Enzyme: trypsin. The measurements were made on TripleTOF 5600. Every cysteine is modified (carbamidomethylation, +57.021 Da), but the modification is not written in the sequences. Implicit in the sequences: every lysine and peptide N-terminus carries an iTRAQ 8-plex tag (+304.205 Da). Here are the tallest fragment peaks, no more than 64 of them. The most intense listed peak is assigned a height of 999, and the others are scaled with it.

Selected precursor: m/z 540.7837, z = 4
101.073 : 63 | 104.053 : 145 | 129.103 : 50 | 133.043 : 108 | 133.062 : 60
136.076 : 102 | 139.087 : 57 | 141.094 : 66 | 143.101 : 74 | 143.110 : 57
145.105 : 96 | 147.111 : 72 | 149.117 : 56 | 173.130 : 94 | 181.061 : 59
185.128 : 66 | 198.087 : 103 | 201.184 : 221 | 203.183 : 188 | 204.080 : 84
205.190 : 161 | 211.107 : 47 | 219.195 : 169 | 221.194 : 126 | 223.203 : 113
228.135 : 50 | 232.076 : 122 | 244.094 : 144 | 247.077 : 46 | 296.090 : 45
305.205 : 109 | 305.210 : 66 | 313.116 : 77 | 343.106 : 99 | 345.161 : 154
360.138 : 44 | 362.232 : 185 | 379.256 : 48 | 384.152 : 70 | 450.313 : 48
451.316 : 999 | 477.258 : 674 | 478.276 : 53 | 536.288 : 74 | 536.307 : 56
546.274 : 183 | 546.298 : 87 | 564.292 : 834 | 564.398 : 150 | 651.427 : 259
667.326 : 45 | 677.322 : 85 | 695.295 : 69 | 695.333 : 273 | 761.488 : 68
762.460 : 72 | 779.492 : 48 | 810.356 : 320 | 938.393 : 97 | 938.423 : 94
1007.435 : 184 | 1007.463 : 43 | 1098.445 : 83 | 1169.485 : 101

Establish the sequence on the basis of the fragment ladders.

Precursor m/z = 540.7837, charge = 4+, neutral mass = 2159.106 Da.

y-ion ladder, read starting at the C-terminus, from H2O plus a proton (19.018):
y1 451.316: +432.298 = K(+304.21)
y2 564.398: +113.082 = L/I
y3 651.427: +87.029 = S
y4 779.492: +128.065 = Q
MH+ - last y ion: 1380.62 = residues not identified by this step

b ladder, starting at 1.007 for a proton, read from the N-terminus:
b1 362.232: +361.225 = G with the terminal +304.21
b2 477.258: +115.026 = D
b3 564.292: +87.034 = S
b4 695.333: +131.041 = M
b5 810.356: +115.023 = D
b6 938.423: +128.067 = Q
b7 1098.445: +160.022 = C(+57.02)
b8 1169.485: +71.040 = A

From b 1169.485, y 779.492 and the neutral mass: 212.14 = a gap that may be L/I + V (this step gives no order)

From these steps alone: GDSMDQCA<212.14>QSLK. Leu and Ile weigh the same, so both are written L.

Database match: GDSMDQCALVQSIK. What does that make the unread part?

- LV: calculated 212.152, observed 212.14
The peptide's calculated mass is 2159.118 Da.

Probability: 99%
Annotated peaks: 451.316 (y1); 564.398 (y2); 651.427 (y3); 779.492 (y4); 362.232 (b1); 477.258 (b2); 564.292 (b3); 695.333 (b4); 810.356 (b5); 938.423 (b6); 1098.445 (b7); 1169.485 (b8); 761.488 (y4-H2O); 762.460 (y4-NH3); 546.274 (b3-H2O); 677.322 (b4-H2O); 536.288 (precursor-H2O^4); 185.128 (internal AL); 204.080 (internal CA-CO); 228.135 (internal VQ); 232.076 (internal CA); 244.094 (internal DQ); 104.053 (immonium M); 133.043 (immonium C(cam)); 305.210 (tag ion)